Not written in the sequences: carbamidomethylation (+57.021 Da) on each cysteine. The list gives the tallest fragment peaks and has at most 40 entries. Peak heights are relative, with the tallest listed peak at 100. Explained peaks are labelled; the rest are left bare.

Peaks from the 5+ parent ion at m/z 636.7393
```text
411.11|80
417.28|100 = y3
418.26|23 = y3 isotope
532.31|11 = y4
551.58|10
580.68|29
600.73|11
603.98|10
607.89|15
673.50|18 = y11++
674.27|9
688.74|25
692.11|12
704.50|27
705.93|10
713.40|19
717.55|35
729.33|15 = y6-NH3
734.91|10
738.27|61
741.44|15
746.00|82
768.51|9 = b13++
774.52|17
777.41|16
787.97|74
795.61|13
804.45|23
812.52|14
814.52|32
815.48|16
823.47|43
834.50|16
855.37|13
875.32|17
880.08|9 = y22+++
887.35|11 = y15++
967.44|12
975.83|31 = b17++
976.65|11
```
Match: SNLDIHKDKLDQQAVEDLRSKITDLRE
Match probability: 90%
Modifications: none; Precursor error: +0.6 ppm; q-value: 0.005; Precursor neutral mass: 3178.660 Da; Residues whose order the peaks leave open: S1-I5, H6-Q12, A14-E16, L18-T23, L25-E27

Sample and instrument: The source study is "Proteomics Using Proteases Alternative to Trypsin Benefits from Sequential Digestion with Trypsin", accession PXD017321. The material is from Schizosaccharomyces pombe OY26. Sample conditions: strain: oy26; material: whole cell lysate; extract: in-gel digest with GluC. The protease used was Glu-C. For these measurements the instrument was LTQ Orbitrap Elite and fragmentation was done by CID. Fragment tolerance: 0.5 m/z.